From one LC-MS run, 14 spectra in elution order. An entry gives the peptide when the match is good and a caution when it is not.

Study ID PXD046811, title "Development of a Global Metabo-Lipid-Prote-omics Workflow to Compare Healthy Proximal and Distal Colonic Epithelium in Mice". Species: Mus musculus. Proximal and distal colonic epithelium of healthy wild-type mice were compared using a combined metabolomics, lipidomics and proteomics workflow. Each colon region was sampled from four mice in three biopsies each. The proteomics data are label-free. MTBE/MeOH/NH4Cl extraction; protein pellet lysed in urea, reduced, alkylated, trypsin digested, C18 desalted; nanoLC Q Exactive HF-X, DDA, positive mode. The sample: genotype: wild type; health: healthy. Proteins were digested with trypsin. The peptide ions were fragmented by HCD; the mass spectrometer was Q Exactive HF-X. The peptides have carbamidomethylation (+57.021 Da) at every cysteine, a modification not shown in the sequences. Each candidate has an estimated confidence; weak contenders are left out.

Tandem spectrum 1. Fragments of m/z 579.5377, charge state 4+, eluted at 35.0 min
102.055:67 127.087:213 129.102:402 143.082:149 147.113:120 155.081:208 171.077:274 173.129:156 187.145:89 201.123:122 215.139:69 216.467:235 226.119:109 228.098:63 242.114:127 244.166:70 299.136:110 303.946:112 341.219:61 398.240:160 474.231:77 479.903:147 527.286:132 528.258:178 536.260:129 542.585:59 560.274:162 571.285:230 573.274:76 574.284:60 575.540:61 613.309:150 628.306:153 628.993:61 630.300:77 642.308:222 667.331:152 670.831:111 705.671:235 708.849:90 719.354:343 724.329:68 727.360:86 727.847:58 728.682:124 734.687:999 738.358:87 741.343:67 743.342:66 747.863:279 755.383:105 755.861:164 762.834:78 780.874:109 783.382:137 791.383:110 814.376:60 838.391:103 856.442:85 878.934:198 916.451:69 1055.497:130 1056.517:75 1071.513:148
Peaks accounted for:
147.113	y1
244.166	y2
341.219	y3
398.240	y4
527.286	y5
642.308	y6
856.442	y8
708.849	y13(2+)
878.934	y16(2+)
628.993	y17(3+)
667.331	y18(3+)
705.671	y19(3+)
734.687	y20(3+)
201.123	b2
780.874	b14(2+)
129.102	y1-18
173.129	a2
102.055	imm. E
Putative peptide: LSDDKPKDSKSEETLDEGPPK
Match confidence: 99%
Mods: none
Intensity explained: 37%
Protein match: Peptidyl-prolyl cis-trans isomerase FKBP3 (Fkbp3, Q62446)

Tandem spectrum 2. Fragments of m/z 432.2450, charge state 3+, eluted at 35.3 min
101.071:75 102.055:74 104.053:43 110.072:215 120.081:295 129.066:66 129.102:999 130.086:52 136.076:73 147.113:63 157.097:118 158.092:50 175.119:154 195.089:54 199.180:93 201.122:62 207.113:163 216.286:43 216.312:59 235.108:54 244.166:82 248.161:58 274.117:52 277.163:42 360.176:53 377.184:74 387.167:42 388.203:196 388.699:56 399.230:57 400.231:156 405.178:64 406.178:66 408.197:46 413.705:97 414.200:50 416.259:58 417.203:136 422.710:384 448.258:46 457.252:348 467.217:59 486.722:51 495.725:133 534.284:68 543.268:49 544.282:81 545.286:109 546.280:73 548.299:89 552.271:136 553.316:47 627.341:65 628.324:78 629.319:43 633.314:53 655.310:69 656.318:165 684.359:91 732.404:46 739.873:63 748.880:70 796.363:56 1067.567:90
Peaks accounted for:
175.119	y1
416.259	y4
553.316	y5
277.163	y5(2+)
448.258	y9(2+)
548.299	y11(2+)
629.319	b7
158.092	y1-17
399.230	y4-17
102.055	imm. E
110.072	imm. H
Putative peptide: AKAESAALHAGLR
Match confidence: 90%
Mods: none
Intensity explained: 13%
Protein match: Transforming acidic coiled-coil-containing protein 1 (Tacc1, Q6Y685)

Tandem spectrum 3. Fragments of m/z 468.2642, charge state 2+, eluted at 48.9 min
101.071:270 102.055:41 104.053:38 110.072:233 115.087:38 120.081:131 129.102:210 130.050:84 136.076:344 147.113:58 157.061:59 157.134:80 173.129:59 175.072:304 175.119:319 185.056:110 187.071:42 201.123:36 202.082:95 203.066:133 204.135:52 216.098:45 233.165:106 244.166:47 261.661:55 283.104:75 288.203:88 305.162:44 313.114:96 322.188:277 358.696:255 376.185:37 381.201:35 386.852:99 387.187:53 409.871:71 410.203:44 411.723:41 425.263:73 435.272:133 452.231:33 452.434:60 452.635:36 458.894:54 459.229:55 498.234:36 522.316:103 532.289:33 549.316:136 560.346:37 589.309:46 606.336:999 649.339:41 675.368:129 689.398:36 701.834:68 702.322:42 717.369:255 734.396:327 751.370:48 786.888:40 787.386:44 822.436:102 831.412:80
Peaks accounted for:
147.113	y1
204.135	y2
560.346	y5
675.368	y6
822.436	y7
411.723	y7(2+)
376.185	b3
129.102	y1-18
233.165	a2
120.081	imm. F
Putative peptide: IFDIKDGK
Match confidence: 90%
Mods: none
Intensity explained: 12%
Protein match: Actin nucleation-promoting factor WASL (Wasl, Q91YD9)
Probable second peptide in the scan: DSQGNLFR, 2+, precursor 468.73. Ions: y1 175.119, b2 203.066, y2 322.188, y3 435.272, y4 549.316, y5 606.336, y6 734.396

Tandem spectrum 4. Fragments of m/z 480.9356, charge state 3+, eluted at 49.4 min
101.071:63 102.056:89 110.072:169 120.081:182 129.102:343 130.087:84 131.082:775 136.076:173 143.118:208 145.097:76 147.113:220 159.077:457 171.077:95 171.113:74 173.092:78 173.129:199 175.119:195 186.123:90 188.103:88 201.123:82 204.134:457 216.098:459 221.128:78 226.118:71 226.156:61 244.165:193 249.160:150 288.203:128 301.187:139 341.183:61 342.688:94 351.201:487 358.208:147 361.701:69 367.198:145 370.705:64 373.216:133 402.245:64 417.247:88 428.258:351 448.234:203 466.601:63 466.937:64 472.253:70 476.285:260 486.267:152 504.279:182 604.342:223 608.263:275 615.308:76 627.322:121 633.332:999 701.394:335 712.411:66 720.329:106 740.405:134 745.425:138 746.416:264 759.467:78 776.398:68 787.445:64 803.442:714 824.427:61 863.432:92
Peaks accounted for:
175.119	y1
288.203	y2
701.394	y5
351.201	y5(2+)
740.405	b6
342.688	y5-17(2+)
101.071	a1
102.056	imm. E
Putative peptide: QQLLEQREQLR
Match confidence: 40%

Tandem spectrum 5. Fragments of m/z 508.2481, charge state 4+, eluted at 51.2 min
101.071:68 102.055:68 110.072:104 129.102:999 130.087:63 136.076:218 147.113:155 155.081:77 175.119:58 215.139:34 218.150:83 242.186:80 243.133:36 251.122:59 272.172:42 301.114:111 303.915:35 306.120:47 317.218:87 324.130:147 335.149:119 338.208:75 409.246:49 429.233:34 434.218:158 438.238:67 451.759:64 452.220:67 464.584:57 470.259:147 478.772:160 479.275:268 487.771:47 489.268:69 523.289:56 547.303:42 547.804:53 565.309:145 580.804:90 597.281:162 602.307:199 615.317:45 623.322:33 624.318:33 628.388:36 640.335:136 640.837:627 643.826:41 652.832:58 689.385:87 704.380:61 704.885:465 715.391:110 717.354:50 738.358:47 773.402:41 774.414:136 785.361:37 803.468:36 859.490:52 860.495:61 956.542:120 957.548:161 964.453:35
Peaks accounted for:
175.119	y1
335.149	y2
434.218	y3
597.281	y4
438.238	b7(2+)
487.771	b8(2+)
523.289	b9(2+)
580.804	b10(2+)
624.318	b11(2+)
652.832	b12(2+)
717.354	b13(2+)
429.233	b7-18(2+)
615.317	b11-18(2+)
643.826	b12-18(2+)
102.055	imm. E
110.072	imm. H
136.076	imm. Y
Putative peptide: LRLHHMSVADSGEYVCR
Match confidence: 99%
Mods: only the fixed ones
Intensity explained: 20%
Protein match: Basement membrane-specific heparan sulfate proteoglycan core protein (Hspg2, Q05793)

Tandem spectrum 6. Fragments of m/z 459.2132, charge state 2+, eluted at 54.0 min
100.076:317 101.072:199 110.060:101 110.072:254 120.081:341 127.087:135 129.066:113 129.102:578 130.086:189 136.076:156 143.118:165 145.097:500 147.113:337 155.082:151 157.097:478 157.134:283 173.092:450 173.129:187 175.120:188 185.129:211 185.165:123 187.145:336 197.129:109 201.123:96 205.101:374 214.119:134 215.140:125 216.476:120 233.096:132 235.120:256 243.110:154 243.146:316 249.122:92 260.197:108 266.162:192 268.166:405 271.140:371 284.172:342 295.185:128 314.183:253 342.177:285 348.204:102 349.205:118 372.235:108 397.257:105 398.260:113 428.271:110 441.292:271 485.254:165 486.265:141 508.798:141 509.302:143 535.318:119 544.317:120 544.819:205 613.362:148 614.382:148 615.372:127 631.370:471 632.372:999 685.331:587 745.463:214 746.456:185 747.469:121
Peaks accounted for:
175.120	y1
485.254	y3
685.331	y5
233.096	b2
205.101	a2
120.081	imm. F
136.076	imm. Y
Putative peptide: TMAEFYR
Match confidence: 65%

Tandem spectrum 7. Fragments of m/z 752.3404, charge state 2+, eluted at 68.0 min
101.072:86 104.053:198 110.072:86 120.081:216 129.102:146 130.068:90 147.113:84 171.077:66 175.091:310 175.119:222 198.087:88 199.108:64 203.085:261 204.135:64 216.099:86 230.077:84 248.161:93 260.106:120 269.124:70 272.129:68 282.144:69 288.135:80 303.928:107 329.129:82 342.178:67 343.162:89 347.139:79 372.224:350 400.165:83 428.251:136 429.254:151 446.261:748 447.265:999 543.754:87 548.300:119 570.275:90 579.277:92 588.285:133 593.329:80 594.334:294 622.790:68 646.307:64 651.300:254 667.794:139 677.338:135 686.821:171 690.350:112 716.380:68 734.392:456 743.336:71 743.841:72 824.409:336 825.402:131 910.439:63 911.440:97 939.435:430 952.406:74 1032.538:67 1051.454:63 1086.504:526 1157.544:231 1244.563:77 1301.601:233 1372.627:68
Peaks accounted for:
175.119	y1
548.300	y4
677.338	y5
824.409	y6
939.435	y7
1086.504	y8
543.754	y8(2+)
1157.544	y9
579.277	y9(2+)
1244.563	y10
622.790	y10(2+)
1301.601	y11
651.300	y11(2+)
1372.627	y12
686.821	y12(2+)
203.085	b2
260.106	b3
347.139	b4
570.275	y9-18(2+)
329.129	b4-18
400.165	b5-18
175.091	a2
743.336	p-18(2+)
198.087	int(AGS-18)
216.099	int(AGS)
104.053	imm. M
120.081	imm. F
743.841	p-18(2+) 13C
Putative peptide: MAGSAFDFENMKR
Match confidence: 99%
Mods: none
Intensity explained: 46%
Protein match: Rab GDP dissociation inhibitor alpha (Gdi1, P50396)

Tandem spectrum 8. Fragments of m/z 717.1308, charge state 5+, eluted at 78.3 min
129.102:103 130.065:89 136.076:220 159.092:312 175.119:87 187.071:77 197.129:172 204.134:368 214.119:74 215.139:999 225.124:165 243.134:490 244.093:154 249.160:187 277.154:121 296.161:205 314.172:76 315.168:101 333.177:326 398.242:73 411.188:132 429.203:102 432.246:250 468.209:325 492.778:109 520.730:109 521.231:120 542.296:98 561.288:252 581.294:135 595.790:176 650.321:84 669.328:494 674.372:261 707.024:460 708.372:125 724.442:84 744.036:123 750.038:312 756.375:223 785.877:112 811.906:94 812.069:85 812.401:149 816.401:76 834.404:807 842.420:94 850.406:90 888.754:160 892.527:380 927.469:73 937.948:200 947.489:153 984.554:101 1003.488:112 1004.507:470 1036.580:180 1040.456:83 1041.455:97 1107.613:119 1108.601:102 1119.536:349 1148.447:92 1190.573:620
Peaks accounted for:
175.119	y1
785.877	y14(2+)
842.420	y15(2+)
650.321	y18(3+)
1003.488	y19(2+)
669.328	y19(3+)
707.024	y20(3+)
750.038	y21(3+)
812.069	y22(3+)
850.406	y23(3+)
888.754	y24(3+)
1148.447	b10
1041.455	b19-17(2+)
159.092	imm. W
812.401	y22(3+) 13C
Putative peptide: LSENNCSLDDWEIGAGHLSSSAFNSEKNESKR
Match confidence: 90%
Mods: only the fixed ones
Intensity explained: 21%
Protein match: LIM domain and actin-binding protein 1 (Lima1, Q9ERG0)
Probable second peptide in the scan: EIADGLCLEVEGK, 2+, precursor 716.85. Ions: y2 204.134, b2 243.134, b3 314.172, y3 333.177, y4 432.246, y5 561.288, y6 674.372, y7 834.404, y8 947.489, y9 1004.507, y10 1119.536, y11 1190.573

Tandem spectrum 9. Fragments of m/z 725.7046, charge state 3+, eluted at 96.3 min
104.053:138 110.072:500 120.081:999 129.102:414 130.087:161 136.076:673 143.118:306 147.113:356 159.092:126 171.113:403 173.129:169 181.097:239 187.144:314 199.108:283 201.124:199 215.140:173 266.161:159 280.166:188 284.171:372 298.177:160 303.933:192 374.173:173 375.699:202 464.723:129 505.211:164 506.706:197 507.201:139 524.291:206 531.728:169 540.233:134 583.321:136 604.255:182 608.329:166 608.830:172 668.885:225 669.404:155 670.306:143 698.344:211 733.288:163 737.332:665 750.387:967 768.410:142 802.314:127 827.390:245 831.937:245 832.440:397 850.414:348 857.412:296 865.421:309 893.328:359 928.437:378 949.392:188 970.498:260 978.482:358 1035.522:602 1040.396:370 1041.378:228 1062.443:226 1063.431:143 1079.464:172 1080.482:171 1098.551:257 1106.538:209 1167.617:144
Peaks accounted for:
147.113	y1
737.332	y6
850.414	y7
978.482	y9
1106.538	y11
201.124	b2
857.412	b7
970.498	b8
129.102	y1-18
130.087	y1-17
173.129	a2
374.173	int(EML)
104.053	imm. M
110.072	imm. H
136.076	imm. Y
Putative peptide: LSDQHYLLVGAGAIGCEMLK
Match confidence: 90%
Mods: only the fixed ones
Intensity explained: 28%
Probable second peptide in the scan: QDSKLDYDNIPTVVFSHPPIGTVGLTEDEAVHK, 5+, precursor 725.17. Ions: y2 284.171, y5 583.321, y6 698.344, y7 827.390, y8 928.437, b9 1079.464

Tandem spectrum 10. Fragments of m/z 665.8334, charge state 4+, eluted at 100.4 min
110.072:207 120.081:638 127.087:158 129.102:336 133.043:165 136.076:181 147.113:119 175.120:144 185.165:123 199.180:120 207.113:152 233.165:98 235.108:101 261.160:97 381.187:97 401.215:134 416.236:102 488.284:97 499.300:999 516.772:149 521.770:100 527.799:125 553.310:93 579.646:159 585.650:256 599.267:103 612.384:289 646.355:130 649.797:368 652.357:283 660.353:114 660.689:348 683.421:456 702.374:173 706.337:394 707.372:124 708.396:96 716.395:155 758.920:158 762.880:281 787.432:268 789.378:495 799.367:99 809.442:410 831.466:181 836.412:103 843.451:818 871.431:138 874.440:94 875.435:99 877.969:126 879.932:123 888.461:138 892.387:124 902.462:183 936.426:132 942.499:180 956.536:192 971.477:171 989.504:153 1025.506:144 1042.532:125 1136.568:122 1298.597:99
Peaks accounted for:
147.113	y1
799.367	y6
936.426	y7
599.267	y9(2+)
1298.597	y10
649.797	y10(2+)
706.337	y11(2+)
762.880	y12(2+)
836.412	y13(2+)
879.932	y14(2+)
789.378	b7
902.462	b8
989.504	b9
1136.568	b10
129.102	y1-18
971.477	b9-18
110.072	imm. H
120.081	imm. F
136.076	imm. Y
Putative peptide: KPVEGYDISFLITNFHTEQMYK
Match confidence: 90%
Mods: none
Intensity explained: 33%
Protein match: Actin-related protein 2/3 complex subunit 4 (Arpc4, P59999)

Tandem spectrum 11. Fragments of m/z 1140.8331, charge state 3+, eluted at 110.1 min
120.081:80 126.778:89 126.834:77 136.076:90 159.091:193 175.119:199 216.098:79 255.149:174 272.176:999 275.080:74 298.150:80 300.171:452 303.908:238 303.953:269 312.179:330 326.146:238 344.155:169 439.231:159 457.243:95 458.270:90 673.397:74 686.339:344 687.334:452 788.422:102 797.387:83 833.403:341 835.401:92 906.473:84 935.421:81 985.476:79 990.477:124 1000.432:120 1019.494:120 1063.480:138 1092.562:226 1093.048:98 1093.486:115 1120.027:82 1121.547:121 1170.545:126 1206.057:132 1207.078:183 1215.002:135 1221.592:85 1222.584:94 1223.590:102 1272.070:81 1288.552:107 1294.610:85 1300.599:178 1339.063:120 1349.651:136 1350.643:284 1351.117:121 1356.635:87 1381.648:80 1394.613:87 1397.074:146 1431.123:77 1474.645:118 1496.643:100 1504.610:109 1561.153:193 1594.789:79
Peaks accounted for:
175.119	y1
458.270	y4
673.397	y6
788.422	y7
990.477	y9
1381.648	y12
1000.432	y17(2+)
1093.486	y18(2+)
1215.002	y20(2+)
1288.552	y21(2+)
1339.063	y22(2+)
1504.610	y25(2+)
1561.153	y26(2+)
300.171	b2
272.176	a2
120.081	imm. F
136.076	imm. Y
159.091	imm. W
Putative peptide: WILDTDTFNEWMNEEDYEVSDDKSPVSR
Match confidence: 90%
Mods: none
Intensity explained: 34%
Protein match: SWI/SNF complex subunit SMARCC2 (Smarcc2, Q6PDG5)

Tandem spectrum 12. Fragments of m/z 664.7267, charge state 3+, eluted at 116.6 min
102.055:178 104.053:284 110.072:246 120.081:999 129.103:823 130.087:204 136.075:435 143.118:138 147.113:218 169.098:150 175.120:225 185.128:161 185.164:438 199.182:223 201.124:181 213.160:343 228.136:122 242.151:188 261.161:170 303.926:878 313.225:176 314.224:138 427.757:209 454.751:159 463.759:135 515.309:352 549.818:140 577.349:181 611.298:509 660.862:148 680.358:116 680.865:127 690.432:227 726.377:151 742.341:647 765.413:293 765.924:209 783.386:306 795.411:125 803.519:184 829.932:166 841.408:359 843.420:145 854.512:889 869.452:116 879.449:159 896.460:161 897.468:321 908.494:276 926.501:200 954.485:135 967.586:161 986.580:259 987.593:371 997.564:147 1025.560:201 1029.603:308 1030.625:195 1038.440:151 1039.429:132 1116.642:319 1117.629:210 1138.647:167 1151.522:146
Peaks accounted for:
175.120	y1
854.512	y8
427.757	y8(2+)
967.586	y9
577.349	y11(2+)
726.377	b7
926.501	b9
463.759	b9(2+)
1025.560	b10
1138.647	b11
908.494	b9-18
454.751	b9-18(2+)
Putative peptide: LRQDAAALSVLPALLDAVR
Match confidence: 90%
Mods: none
Intensity explained: 18%
Protein match: Cardiotrophin-1 (Ctf1, Q60753)

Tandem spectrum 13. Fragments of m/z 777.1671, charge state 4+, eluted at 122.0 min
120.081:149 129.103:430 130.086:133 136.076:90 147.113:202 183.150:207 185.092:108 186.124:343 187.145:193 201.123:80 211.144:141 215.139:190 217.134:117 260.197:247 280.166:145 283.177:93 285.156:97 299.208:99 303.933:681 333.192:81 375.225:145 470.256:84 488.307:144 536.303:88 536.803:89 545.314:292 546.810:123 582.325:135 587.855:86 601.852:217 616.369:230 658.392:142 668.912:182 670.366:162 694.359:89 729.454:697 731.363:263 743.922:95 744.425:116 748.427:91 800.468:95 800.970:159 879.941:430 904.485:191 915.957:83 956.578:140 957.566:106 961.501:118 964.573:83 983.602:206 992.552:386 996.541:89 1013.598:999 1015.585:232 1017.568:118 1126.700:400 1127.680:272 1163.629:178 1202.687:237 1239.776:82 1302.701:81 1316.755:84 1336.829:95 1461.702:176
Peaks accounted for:
147.113	y1
333.192	y2
470.256	y3
1461.702	y11
731.363	y11(2+)
879.941	y14(2+)
215.139	b2
546.810	b10(2+)
1163.629	b11
582.325	b11(2+)
129.103	y1-18
130.086	y1-17
187.145	a2
120.081	imm. F
136.076	imm. Y
Putative peptide: LTSILQHAVEALAPSLPLQEDFVYHWK
Match confidence: 90%
Mods: none
Intensity explained: 23%
Protein match: FHF complex subunit HOOK interacting protein 2A (Fhip2a, Q8CDM8)

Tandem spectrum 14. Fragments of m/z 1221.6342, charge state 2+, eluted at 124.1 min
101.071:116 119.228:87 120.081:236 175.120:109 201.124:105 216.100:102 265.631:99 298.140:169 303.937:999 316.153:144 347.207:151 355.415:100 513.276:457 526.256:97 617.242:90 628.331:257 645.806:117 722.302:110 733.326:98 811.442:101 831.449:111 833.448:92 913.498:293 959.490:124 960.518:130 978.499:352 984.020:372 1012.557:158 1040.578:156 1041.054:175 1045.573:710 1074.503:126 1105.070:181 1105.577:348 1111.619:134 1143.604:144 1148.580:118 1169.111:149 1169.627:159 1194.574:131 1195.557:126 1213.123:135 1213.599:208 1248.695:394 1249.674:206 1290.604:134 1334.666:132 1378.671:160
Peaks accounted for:
722.302	y6
1194.574	y10
316.153	b3
628.331	b6
1111.619	b10
1248.695	b11
811.442	b14(2+)
984.020	b17(2+)
1040.578	b18(2+)
1105.070	b19(2+)
1169.111	b20(2+)
216.100	y2-18
298.140	b3-18
1213.123	p-17(2+)
101.071	imm. Q
1105.577	b19(2+) 13C
Putative peptide: DSLLQALKEIHPYLVMDLEQS
Match confidence: 99%
Mods: none
Intensity explained: 32%
Protein match: Apoptosis-associated speck-like protein containing a CARD (Pycard, Q9EPB4)